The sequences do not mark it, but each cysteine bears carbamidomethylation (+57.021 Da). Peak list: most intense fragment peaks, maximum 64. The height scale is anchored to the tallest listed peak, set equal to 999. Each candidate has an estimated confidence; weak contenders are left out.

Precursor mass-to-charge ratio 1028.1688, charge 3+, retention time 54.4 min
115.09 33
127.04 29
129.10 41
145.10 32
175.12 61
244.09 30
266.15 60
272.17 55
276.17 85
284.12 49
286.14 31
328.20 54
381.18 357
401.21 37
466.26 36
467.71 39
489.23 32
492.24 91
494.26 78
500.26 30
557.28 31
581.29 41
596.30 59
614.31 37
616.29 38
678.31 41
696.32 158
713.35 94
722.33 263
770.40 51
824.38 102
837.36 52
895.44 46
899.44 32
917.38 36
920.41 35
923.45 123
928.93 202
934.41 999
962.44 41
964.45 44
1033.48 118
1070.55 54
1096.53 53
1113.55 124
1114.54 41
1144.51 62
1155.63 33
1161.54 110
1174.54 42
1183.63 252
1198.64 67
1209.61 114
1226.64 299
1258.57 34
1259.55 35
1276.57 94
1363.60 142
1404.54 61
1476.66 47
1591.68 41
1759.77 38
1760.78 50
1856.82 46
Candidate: LGR[Deamidated]EGVQKEDIPPADLSDQVPDTESETR
Confidence: 50%
Runners-up: LGREGVQ[Deamidated]KEDIPPADLSDQVPDTESETR, probability 45%
From protein: Complement C3 (C3, P01024); Position in protein: 952-979; Species: Homo sapiens; Observed mass: 3081.485 Da
Labelled peaks, taking the likeliest candidate: y1 (175.12); internal DQ (244.09); internal PPA (266.15); y2 (276.17); internal PAD (284.12); internal EGV (286.14); b3 (328.20); internal PPAD (381.18); y8++ (467.71); y4 (492.24); internal PPADL (494.26); b10++ (557.28); internal PPADLS (581.29); b6-NH3 (596.30); y6 (722.33); y7 (837.36); b17-NH3++ (895.44); y8-NH3 (917.38); y17-NH3++ (920.41); y17++ (928.93); y8 (934.41); y9 (1033.48); b10-NH3 (1096.53); b10 (1113.55); y10-NH3 (1144.51); y10 (1161.54); a11 (1198.64); b11-NH3 (1209.61); b11 (1226.64); y11-NH3 (1259.55); y11 (1276.57); y12 (1363.60)

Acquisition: Sample from Homo sapiens. Conditions of this sample: clinical group: histologically normal; time: adult; material: gallbladder; extract: basic reversed-phase peptide fractionation; method: basic reversed-phase fractionation, LTQ Orbitrap Elite; fraction: 18. Digestion enzyme: trypsin. Ions fragmented via HCD.